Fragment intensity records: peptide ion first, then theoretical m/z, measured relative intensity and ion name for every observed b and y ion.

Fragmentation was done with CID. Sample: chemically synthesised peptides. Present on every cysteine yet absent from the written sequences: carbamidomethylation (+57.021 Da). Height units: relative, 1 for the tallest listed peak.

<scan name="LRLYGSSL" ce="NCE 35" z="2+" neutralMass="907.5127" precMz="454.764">
<mz>132.102 219.134 270.192 306.166 345.700 363.187 383.277 389.216 398.222 526.251 546.340 603.361 639.335 690.393 777.425 795.436</mz>
<intensity>0.10 0.43 0.20 0.06 0.03 0.12 0.17 0.50 0.30 0.12 0.44 0.18 0.19 0.64 1.00 0.04</intensity>
<ann>"y(1)" "y(2)" "b(2)" "y(3)" "b(6)++" "y(4)" "b(3)" "b(7)++" "y(7)++" "y(5)" "b(4)" "b(5)" "y(6)" "b(6)" "b(7)" "y(7)"</ann>
</scan>

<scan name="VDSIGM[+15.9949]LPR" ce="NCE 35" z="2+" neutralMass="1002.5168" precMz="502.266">
<mz>175.119 215.103 272.172 302.135 351.702 385.256 395.218 415.219 452.731 472.240 532.291 589.313 619.276 702.397 732.360 789.429 904.456</mz>
<intensity>0.01 0.19 0.22 0.10 0.03 0.13 0.37 0.10 0.06 0.03 0.08 1.00 0.04 0.14 0.11 0.40 0.05</intensity>
<ann>"y(1)" "b(2)" "y(2)" "b(3)" "y(6)++" "y(3)" "y(7)++" "b(4)" "y(8)++" "b(5)" "y(4)" "y(5)" "b(6)" "y(6)" "b(7)" "y(7)" "y(8)"</ann>
</scan>

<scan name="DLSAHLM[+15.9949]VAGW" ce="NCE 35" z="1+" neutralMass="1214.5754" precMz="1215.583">
<mz>524.246 579.260 637.330 692.344 784.366 829.403 883.434 900.440 954.471 987.472 1011.493 1100.556</mz>
<intensity>0.15 0.01 0.47 0.06 0.50 0.19 0.76 0.08 1.00 0.13 0.56 0.18</intensity>
<ann>"b(5)" "y(5)" "b(6)" "y(6)" "b(7)" "y(7)" "b(8)" "y(8)" "b(9)" "y(9)" "b(10)" "y(10)"</ann>
</scan>

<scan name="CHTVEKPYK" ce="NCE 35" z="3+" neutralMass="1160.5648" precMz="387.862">
<mz>147.113 204.118 268.166 298.097 310.176 314.131 378.179 382.221 399.145 407.229 432.745 498.213 501.274 508.237 535.324 627.255 664.366</mz>
<intensity>0.03 0.02 0.03 0.03 0.21 0.01 0.06 1.00 0.01 0.12 0.08 0.02 0.04 0.07 0.02 0.04 0.02</intensity>
<ann>"y(1)" "y(3)++" "y(4)++" "b(2)" "y(2)" "b(5)++" "b(6)++" "y(6)++" "b(3)" "y(3)" "y(7)++" "b(4)" "y(8)++" "b(8)++" "y(4)" "b(5)" "y(5)"</ann>
</scan>